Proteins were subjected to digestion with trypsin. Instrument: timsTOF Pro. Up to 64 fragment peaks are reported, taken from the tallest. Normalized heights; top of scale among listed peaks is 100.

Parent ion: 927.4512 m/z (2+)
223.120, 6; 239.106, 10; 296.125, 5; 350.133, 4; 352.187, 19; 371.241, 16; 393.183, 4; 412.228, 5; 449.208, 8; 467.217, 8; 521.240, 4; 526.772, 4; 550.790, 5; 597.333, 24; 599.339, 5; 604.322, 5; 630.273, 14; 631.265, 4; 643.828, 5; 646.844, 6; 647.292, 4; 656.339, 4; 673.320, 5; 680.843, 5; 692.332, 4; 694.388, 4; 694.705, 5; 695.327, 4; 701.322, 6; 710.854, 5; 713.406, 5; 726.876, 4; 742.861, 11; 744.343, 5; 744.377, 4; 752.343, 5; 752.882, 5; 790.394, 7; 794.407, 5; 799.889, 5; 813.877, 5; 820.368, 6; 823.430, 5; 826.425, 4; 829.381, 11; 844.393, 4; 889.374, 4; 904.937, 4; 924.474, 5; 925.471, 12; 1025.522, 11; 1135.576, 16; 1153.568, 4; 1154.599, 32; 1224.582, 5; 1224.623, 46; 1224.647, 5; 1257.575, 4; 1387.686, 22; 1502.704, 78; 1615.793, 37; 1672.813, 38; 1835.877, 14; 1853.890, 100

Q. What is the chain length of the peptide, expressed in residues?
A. Residue count: 16.

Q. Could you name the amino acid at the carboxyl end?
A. It is tyrosine (Y).

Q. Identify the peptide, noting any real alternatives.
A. LTRPEPETTQAYDLGY (very high)

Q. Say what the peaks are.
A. 1853.890 (parent) | 1502.704 (b13) | 1224.623 (b11) | 1672.813 (b15) | 1615.793 (b14) | 597.333 (b5) | 1387.686 (b12) | 352.187 (y3) | 1135.576 (b10-H2O) | 371.241 (b3) | 630.273 (y5) | 1025.522 (b9) | 829.381 (y7) | 742.861 (b13-H2O++) | 239.106 (y2) | 467.217 (y4) | 449.208 (y4-H2O) | 701.322 (y6) | 820.368 (y14++) | 823.430 (b7) | 799.889 (b14-NH3++) | 924.474 (b8) | 694.388 (b6) | 1153.568 (b10) | 350.133 (AYD internal) | 1257.575 (y11)

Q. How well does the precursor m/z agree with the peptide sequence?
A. Compared with the calculated m/z (927.4494), the error amounts to +1.9 ppm.

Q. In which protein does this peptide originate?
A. TonB-dependent receptor (CCNA_00210, A0A0H3C4Q2), residues 589 to 604.

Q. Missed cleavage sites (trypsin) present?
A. No.

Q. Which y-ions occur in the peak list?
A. y2, y3, y4, y5, y6, y7, y11 and y14.